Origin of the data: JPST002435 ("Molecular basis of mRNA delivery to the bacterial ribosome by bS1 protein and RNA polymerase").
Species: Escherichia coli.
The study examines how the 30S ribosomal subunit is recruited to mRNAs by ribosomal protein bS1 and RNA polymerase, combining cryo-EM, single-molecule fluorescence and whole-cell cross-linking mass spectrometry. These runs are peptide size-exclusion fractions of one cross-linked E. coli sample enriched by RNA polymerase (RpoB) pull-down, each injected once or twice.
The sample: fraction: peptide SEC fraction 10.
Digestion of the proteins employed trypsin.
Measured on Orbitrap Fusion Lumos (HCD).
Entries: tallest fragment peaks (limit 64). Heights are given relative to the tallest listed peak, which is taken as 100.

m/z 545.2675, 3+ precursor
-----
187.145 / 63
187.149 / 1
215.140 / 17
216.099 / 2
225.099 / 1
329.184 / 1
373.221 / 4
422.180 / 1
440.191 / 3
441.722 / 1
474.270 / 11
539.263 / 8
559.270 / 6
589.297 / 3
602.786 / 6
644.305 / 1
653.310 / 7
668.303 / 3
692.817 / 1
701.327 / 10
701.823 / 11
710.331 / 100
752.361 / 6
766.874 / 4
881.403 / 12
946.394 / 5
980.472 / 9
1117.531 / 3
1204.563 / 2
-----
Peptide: TINTSHVEYDTPTR
Probability: 0.99
Chemical formula: C69H108N20O26
Calculated monoisotopic mass: 1632.7744 Da
Explained intensity: 96%
Taxon: Escherichia coli
Neutral mass: 1632.781 Da
Interpreted peaks: [(187.145, "a2"), (215.140, "b2"), (216.099, "int(NT)"), (225.099, "int(SH)"), (329.184, "b3"), (373.221, "y3"), (440.191, "int(NTSH)"), (441.722, "b8^2"), (474.270, "y4"), (539.263, "precursor-H2O^3"), (559.270, "y9^2"), (589.297, "y5"), (602.786, "y10^2"), (644.305, "y11-H2O^2"), (653.310, "y11^2"), (701.327, "y12-H2O^2"), (701.823, "y12-NH3^2"), (710.331, "y12^2"), (752.361, "y6"), (766.874, "y13^2"), (881.403, "y7"), (980.472, "y8"), (1117.531, "y9"), (1204.563, "y10")]